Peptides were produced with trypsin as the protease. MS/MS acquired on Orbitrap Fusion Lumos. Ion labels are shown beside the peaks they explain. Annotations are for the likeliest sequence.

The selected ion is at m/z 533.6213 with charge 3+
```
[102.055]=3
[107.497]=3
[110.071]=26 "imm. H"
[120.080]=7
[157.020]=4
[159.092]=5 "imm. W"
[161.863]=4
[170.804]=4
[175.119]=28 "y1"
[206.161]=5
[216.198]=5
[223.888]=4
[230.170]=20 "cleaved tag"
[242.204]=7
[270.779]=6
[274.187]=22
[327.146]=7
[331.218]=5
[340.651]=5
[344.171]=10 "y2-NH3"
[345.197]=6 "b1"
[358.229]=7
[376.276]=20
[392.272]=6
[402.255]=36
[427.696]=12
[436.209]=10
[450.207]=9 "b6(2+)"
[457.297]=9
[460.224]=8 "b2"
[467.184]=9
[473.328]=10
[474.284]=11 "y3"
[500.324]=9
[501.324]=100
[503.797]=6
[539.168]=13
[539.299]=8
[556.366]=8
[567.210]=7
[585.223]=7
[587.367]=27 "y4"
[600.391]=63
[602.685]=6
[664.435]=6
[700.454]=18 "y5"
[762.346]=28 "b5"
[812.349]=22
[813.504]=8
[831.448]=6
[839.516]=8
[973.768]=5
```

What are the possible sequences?
1) [+229.1629]-DDSTNHLLLWR 99%

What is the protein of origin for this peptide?
Rho guanine nucleotide exchange factor 17 (ARHGEF17, A0A8I3RUM1), residues 2060 to 2070 (not unique: other genes encoding it, 3).

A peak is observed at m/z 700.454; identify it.
The annotation at m/z 700.454 is y5, which stands for the last 5 residues (LLLWR), charge 1+.

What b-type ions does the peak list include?
b1, b2, b5 and b6.

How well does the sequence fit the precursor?
m/z (calc) = 533.6211; error = +0.3 ppm.